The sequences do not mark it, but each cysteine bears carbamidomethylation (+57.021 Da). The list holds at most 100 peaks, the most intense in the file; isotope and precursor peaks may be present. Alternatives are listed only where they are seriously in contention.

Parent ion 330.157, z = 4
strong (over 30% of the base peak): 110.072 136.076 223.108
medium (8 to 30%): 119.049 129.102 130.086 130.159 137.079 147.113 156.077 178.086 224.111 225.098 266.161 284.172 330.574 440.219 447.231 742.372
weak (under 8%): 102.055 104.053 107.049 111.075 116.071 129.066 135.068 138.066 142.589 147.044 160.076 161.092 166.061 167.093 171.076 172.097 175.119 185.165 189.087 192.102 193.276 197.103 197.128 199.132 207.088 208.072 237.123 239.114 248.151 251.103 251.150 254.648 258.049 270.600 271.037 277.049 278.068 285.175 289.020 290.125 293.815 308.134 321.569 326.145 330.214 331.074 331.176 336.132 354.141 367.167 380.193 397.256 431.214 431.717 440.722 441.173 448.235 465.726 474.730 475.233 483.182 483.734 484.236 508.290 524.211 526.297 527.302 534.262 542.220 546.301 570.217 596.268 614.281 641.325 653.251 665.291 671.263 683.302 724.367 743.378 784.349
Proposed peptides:
1) SYTSHTN[Deamidated]EIHK | 99%
Chemical formula: C56H84N16O21; Intensity explained: 70%; Backbone bonds with an ion: 9 of 10; Protein match: Complement component C7 (C7, P10643); Position in protein: 234-244
Assigned peaks: 136.076 = immonium Y, 223.108 = a2, 110.072 = immonium H, 284.172 = y2, 147.113 = y1, 225.098 = internal SH, 130.086 = y1-NH3, 129.102 = y1-H2O, 742.372 = y6, 266.161 = y2-H2O, 440.219 = y7(2+), 224.111 = a2 iso1, 137.079 = immonium Y iso1, 483.734 = y8(2+), 431.214 = y7-H2O(2+), 326.145 = internal TSH, 161.092 = internal TS-CO, 474.730 = y8-H2O(2+), 102.055 = immonium E, 251.150 = internal IH, 641.325 = y5, 111.075 = immonium H iso1, 197.103 = internal SH-CO, 254.648 = y4-H2O(2+), 743.378 = y6 iso1, 397.256 = y3, 308.134 = internal TSH-H2O, 483.182 = internal HTN[Deamidated]E, 526.297 = y4, 484.236 = y8(2+) iso1, 239.114 = internal HT, 475.233 = y8-H2O(2+) iso1, 142.589 = y2(2+), 534.262 = y9(2+), 199.132 = y3(2+), 380.193 = internal EIH, 508.290 = y4-H2O, 251.103 = b2, 285.175 = y2 iso1, 440.722 = y7(2+) iso1, 724.367 = y6-H2O, 336.132 = internal HTN[Deamidated]-H2O, 189.087 = internal TS, 171.076 = internal TS-H2O, 441.173 = internal SHTN[Deamidated], 207.088 = internal SH-H2O, 527.302 = y4 iso1, 293.815 = y7(3+), 431.717 = y7-H2O(2+) iso1, 354.141 = internal HTN[Deamidated]

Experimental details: The sample originates from Homo sapiens. Conditions of this sample: extract: depleted plasma, basic reversed-phase peptide fraction; fraction: 1. Protease used: trypsin. Frag. method: HCD.